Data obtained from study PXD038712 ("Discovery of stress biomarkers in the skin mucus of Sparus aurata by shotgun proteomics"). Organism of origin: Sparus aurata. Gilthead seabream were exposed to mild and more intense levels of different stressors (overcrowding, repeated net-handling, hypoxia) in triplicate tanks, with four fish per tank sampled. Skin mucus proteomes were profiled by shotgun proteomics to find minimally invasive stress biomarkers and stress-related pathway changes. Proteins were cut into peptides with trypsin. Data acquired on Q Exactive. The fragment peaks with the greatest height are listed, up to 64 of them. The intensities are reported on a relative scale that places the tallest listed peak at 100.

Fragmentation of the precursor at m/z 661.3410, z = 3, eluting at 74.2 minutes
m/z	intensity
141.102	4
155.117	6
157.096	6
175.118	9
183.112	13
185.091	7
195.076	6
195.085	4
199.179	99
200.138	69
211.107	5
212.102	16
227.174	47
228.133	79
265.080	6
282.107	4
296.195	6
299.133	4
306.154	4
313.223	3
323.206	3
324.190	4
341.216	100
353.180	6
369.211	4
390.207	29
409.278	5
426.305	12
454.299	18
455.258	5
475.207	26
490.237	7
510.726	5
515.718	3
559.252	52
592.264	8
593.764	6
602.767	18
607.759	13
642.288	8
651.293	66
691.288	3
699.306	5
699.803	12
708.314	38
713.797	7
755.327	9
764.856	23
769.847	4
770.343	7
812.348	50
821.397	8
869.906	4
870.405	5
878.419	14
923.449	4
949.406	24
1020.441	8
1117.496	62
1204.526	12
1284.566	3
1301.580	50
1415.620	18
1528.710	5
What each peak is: y11 (1415.620), y11++ (708.314), y12 +I (1528.710), y12++ (764.856), y13++ +I (821.397), y14++ +N (878.419), b2 +LL (227.174), b3 +N (341.216), b4 +I (454.299), y10-NH3++ (642.288), y11-H2O++ (699.306), y11-NH3++ (699.803), y14-NH3++ (869.906), b3-H2O (323.206), b3-NH3 (324.190), a2 (199.179), a3 (313.223), a4 (426.305), y14-NH3++ M+1 (870.405)
Peptide candidates:
1. LLNIIDM(ox)KFLHGYYEP - probable, 85%
Modified residues: oxidation on M7; Formula: C94H140N20O25S; Calculated monoisotopic mass: 1981.0019 Da; Precursor mass error: -0.4 ppm; Matched intensity: 36%; Termini: one end was not made by the enzyme